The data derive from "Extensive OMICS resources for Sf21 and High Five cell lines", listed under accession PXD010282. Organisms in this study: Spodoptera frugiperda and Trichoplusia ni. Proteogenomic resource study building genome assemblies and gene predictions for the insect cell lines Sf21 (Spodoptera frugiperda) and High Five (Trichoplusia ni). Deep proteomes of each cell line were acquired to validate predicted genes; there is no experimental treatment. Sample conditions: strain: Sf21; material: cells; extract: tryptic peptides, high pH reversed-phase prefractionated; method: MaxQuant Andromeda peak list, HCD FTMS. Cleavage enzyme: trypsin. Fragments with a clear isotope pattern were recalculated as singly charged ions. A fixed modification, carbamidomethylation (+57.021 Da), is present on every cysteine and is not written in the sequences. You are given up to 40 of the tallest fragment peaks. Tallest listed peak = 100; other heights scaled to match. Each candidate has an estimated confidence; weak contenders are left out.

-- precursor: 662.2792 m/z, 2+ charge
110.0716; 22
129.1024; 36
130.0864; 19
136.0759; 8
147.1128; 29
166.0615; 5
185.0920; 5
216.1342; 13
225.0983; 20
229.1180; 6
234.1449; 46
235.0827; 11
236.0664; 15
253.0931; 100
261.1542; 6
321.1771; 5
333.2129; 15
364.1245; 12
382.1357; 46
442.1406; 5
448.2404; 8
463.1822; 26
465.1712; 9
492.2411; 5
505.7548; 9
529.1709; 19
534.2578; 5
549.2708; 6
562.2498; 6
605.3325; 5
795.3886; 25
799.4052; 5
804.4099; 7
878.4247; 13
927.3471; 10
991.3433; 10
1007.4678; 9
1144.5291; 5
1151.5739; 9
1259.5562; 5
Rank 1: DHEM(ox)PSYDVSK [99%]
Molecular formula: C55H82N14O22S | Precursor error: -0.8 ppm | Precursor neutral mass: 1322.544 Da | Residues whose order the peaks leave open: D1-H2, P5-Y7
Fragment ions: 253.09 b2; 234.14 y2; 382.14 b3; 129.10 y1-H2O; 147.11 y1; 463.18 int PSYD; 795.39 y7; 110.07 immonium H; 225.10 a2; 130.09 y1-NH3; 529.17 b4; 333.21 y3; 216.13 y2-H2O; 878.42 y8-CH4SO; 364.12 b3-H2O; 235.08 b2-H2O; 927.35 b8-CH4SO; 991.34 b8; 465.17 b4-CH4SO; 1007.47 y9-CH4SO; 448.24 y4; 136.08 immonium Y; 562.25 int PSYDV; 185.09 int PS; 1144.53 y10-CH4SO